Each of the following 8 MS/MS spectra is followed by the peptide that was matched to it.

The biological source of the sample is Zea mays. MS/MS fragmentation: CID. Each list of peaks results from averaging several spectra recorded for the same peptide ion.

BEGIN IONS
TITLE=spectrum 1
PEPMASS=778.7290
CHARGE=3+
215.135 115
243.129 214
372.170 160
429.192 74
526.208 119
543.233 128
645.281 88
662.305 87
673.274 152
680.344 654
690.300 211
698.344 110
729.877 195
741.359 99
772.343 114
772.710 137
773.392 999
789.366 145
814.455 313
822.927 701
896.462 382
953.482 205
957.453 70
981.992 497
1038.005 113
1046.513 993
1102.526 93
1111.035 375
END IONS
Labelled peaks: 680.344 is y_11++, 729.877 is y_12++, 773.392 is y_13++, 822.927 is y_14++, 896.462 is y_15++, 953.482 is y_16++, 981.992 is y_17++, 1046.513 is y_18++, 1111.035 is y_19++, 243.129 is b_2+, 372.170 is b_3+, 429.192 is b_4+, 543.233 is b_5+, 690.300 is b_6+, 789.366 is b_7+, 1038.005 is y_18-NH3++, 1102.526 is y_19-NH3++, 526.208 is b_5-NH3+, 673.274 is b_6-NH3+, 772.343 is b_7-NH3+, 957.453 is b_9-H2O+, 215.135 is a_2+, 662.305 is a_6+, 772.710 is parent-H2O+++
Best hit: IEEGNFVSVPLRDEFLENAR
Reliability: fairly confident
Other contenders: n/a

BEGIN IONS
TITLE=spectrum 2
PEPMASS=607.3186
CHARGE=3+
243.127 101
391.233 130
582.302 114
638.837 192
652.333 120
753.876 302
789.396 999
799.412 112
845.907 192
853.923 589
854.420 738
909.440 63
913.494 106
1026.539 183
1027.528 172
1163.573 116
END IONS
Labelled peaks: 391.233 is y_3+, 652.333 is y_5+, 799.412 is y_6+, 1026.539 is y_8+, 1163.573 is y_9+, 582.302 is y_9++, 638.837 is y_10++, 753.876 is y_12++, 789.396 is y_13++, 853.923 is y_14++, 243.127 is b_2+, 854.420 is y_14++ isotope, 1027.528 is y_8+ isotope
Best hit: IEAETLHNLFFNIMK
Reliability: confident
Other contenders: n/a

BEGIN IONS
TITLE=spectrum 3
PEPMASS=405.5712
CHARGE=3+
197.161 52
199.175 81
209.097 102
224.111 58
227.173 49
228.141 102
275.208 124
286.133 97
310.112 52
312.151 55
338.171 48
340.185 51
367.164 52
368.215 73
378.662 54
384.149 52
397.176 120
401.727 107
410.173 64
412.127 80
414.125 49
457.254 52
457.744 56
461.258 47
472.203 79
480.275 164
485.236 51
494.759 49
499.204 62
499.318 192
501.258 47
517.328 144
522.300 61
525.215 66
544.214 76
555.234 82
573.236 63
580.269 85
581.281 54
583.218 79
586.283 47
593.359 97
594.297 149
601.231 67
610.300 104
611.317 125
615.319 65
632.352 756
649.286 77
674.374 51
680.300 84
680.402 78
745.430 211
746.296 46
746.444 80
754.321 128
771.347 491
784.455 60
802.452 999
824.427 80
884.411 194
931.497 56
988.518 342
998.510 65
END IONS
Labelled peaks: 275.208 is y_2+, 517.328 is y_4+, 632.352 is y_5+, 745.430 is y_6+, 802.452 is y_7+, 401.727 is y_7++, 931.497 is y_8+, 988.518 is y_9+, 494.759 is y_9++, 227.173 is b_2+, 499.318 is y_4-H2O+, 615.319 is y_5-NH3+, 784.455 is y_7-H2O+, 457.254 is y_8-H2O++, 457.744 is y_8-NH3++, 199.175 is a_2+, 286.133 is int GID, 746.444 is y_6+ isotope
Best hit: IIGEGIDEIKK
Reliability: confident
Other contenders: n/a

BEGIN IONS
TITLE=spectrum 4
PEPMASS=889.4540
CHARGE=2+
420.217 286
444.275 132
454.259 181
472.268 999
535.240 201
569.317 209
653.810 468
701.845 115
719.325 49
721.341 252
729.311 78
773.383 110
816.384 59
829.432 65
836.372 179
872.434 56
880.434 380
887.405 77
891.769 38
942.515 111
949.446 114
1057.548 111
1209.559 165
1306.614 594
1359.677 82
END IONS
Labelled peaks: 420.217 is y_3+, 535.240 is y_4+, 721.341 is y_6+, 836.372 is y_7+, 949.446 is y_8+, 1209.559 is y_10+, 1306.614 is y_11+, 653.810 is y_11++, 472.268 is b_4+, 569.317 is b_5+, 829.432 is b_7+, 942.515 is b_8+, 1057.548 is b_9+, 816.384 is b_14++, 454.259 is b_4-H2O+, 444.275 is a_4+, 880.434 is parent-H2O++
Best hit: KLTEPPYLDSVDWSK
Reliability: confident
Other contenders: n/a

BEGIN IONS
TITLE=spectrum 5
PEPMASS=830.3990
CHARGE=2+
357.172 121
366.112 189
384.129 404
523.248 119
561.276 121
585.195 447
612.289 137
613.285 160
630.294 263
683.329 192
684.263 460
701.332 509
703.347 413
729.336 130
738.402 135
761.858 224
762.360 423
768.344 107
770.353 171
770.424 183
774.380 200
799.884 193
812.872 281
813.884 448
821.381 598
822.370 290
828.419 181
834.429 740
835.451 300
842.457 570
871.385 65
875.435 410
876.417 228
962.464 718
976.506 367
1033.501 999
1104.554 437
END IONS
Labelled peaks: 738.402 is y_6+, 976.506 is y_8+, 761.858 is y_14++, 384.129 is b_3+, 585.195 is b_6+, 684.263 is b_7+, 366.112 is b_3-H2O+, 821.381 is parent-H2O++
Best hit: HMDGSGVHTYTLVSR
Reliability: fairly confident
Other contenders: n/a

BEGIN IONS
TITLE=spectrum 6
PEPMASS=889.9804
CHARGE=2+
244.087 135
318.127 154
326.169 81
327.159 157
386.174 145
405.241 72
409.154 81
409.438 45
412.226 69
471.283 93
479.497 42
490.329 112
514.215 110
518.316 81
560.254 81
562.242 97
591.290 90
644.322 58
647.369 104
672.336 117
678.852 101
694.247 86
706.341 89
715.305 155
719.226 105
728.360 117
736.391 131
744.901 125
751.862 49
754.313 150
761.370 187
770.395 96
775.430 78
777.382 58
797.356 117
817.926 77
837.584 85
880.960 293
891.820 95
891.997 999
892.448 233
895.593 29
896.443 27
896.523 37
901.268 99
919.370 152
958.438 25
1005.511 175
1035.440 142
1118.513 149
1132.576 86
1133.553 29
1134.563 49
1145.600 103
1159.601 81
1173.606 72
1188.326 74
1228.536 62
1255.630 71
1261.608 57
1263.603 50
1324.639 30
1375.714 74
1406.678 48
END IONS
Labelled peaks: 706.341 is y_6+, 777.382 is y_7+, 1132.576 is y_10+, 1261.608 is y_11+, 405.241 is b_3+, 518.316 is b_4+, 647.369 is b_5+, 775.430 is b_6+, 678.852 is y_12-H2O++, 751.862 is b_13-NH3++, 490.329 is a_4+, 880.960 is parent-H2O++
Best hit: KYIIEQNLATESELK
Reliability: fairly confident
Other contenders: n/a

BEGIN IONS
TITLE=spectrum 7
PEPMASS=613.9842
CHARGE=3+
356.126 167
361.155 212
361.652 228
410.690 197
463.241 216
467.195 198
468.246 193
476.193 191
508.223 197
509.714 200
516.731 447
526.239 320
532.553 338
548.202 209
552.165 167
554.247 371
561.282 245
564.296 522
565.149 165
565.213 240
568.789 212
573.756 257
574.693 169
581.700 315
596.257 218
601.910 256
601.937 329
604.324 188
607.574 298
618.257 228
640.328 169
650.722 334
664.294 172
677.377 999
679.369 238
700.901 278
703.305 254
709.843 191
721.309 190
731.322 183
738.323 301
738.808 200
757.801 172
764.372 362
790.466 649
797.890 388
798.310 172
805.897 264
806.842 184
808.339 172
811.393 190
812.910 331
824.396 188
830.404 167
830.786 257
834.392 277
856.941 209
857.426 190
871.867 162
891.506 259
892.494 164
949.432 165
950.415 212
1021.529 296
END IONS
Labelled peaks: 463.241 is y_4+, 564.296 is y_5+, 677.377 is y_6+, 790.466 is y_7+, 891.506 is y_8+, 640.328 is y_11++, 812.910 is y_14++, 561.282 is b_5+, 721.309 is b_6+, 361.155 is b_6++, 410.690 is b_7++, 949.432 is b_8+, 703.305 is b_6-H2O+, 516.731 is b_9-H2O++, 573.756 is b_10-NH3++
Best hit: KSAHHC[Carbamidomethyl]VETLLTSQTK
Reliability: confident
Other contenders: n/a

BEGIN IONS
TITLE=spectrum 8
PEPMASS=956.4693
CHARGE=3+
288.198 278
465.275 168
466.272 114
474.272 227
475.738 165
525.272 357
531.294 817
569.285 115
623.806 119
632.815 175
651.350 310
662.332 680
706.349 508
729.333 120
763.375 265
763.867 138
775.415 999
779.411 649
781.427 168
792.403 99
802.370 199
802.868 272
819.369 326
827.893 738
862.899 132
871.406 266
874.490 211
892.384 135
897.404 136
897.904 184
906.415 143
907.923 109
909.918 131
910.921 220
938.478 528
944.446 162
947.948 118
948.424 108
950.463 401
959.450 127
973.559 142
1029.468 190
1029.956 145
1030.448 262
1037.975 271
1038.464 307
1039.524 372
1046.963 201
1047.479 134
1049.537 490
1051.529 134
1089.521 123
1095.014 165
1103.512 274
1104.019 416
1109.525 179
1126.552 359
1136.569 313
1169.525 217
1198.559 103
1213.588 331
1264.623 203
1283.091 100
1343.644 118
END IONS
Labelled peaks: 288.198 is y_2+, 474.272 is y_3+, 531.294 is y_4+, 662.332 is y_5+, 775.415 is y_6+, 938.478 is y_7+, 1039.524 is y_8+, 1126.552 is y_9+, 1213.588 is y_10+, 802.370 is y_13++, 909.918 is y_15++, 959.450 is y_16++, 465.275 is b_4+, 651.350 is b_5+, 779.411 is b_6+, 950.463 is b_8+, 475.738 is b_8++, 1049.537 is b_9+, 525.272 is b_9++, 1136.569 is b_10+, 1264.623 is b_11+, 632.815 is b_11++, 706.349 is b_12++, 763.375 is b_13++, 827.893 is b_14++, 871.406 is b_15++, 1046.963 is b_18++, 1103.512 is b_19++, 1109.525 is y_9-NH3+, 623.806 is b_11-H2O++, 819.369 is b_14-NH3++, 862.899 is b_15-NH3++, 906.415 is b_16-NH3++, 1037.975 is b_18-H2O++, 1038.464 is b_18-NH3++, 1095.014 is b_19-NH3++, 763.867 is b_13++ isotope, 802.868 is y_13++ isotope, 1047.479 is b_18++ isotope, 1104.019 is b_19++ isotope
Best hit: HITLWQGNVSQFNESSTYLMGWLR
Reliability: confident
Other contenders: n/a